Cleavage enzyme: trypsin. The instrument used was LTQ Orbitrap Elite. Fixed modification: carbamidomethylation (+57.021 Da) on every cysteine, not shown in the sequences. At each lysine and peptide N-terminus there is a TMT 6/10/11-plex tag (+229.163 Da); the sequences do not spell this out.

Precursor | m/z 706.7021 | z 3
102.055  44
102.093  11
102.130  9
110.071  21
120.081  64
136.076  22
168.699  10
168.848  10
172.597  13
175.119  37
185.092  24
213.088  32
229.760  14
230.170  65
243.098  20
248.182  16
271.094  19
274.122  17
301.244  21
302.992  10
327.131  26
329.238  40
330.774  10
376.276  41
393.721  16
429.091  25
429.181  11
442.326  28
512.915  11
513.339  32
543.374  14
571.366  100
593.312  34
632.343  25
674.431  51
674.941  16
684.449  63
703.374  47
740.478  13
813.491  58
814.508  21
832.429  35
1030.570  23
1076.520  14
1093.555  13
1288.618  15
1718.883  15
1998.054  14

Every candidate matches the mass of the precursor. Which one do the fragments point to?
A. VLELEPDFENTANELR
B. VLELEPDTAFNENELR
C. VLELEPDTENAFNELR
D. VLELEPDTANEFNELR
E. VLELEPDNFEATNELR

E fits best. Matched b and y fragment ions: 7 for A, 6 for B, 6 for C, 6 for D and 9 for E.

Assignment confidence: 99%
Peak identities: y1 (175.119), y5 (632.343), y6 (703.374), y7 (832.429), b1 (329.238), b2 (442.326), b3 (571.366), b4 (684.449), b5 (813.491), y9-NH3 (1076.520), a1 (301.244), a3 (543.374), PD-CO internal (185.092), PD internal (213.088), PDN internal (327.131), imm. E (102.055), imm. F (120.081), cleaved tag (230.170)